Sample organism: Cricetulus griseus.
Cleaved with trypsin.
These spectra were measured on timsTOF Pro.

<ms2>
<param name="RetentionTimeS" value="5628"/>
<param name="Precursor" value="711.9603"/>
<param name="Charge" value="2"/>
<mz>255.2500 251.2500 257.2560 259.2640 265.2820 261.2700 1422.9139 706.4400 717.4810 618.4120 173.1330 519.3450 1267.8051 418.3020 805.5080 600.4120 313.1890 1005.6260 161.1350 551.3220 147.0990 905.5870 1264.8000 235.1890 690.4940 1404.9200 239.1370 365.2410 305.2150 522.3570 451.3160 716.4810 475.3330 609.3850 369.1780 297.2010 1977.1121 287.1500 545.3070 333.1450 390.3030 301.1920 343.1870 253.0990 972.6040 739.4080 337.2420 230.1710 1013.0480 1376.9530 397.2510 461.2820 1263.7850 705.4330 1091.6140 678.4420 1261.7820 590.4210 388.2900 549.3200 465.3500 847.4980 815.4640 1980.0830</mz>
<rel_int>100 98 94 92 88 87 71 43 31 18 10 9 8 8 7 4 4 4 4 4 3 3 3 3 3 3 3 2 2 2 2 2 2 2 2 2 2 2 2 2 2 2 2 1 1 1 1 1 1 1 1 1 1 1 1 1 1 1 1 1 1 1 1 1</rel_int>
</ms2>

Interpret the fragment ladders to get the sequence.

Precursor neutral mass is 1421.906 Da (m/z 711.9603, charge state 2+).

y ladder from the C-terminus, baseline water + proton = 19.018:
y1 451.3160: +432.2982 = K(+304.21)
y2 522.3570: +71.0410 = A
y3 609.3850: +87.0280 = S
y4 706.4400: +97.0550 = P
y5 805.5080: +99.0680 = V
y7 1005.6260: +200.1180 = a gap, perhaps L/I + S, or T + V
What is left from the last y ion to MH+: 417.29 = L/I with the terminal +304.21

b series, N-terminal end first, starting from the mass of a proton (1.007):
b1 418.3020: +417.2947 = L/I with the terminal +304.21
b2 519.3450: +101.0430 = T
b3 618.4120: +99.0670 = V
b4 717.4810: +99.0690 = V
b? 972.6040: +255.1230 = an unresolved gap
From the final b ion to the whole peptide (MH+ minus water): 432.30 = K(+304.21)

The matching sequence is (tmtpro)-ITVVPSAK(tmtpro), which has a calculated mass of 1421.910 Da. Telling L from I takes more than these masses.

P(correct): 0.99
Peak labels:
1422.9139	prec
706.4400	y4
717.4810	b4
618.4120	b3
519.3450	b2
418.3020	b1
805.5080	y5
1005.6260	y7
305.2150	cleaved tag
522.3570	y2
451.3160	y1
609.3850	y3
390.3030	a1
972.6040	b7
590.4210	a3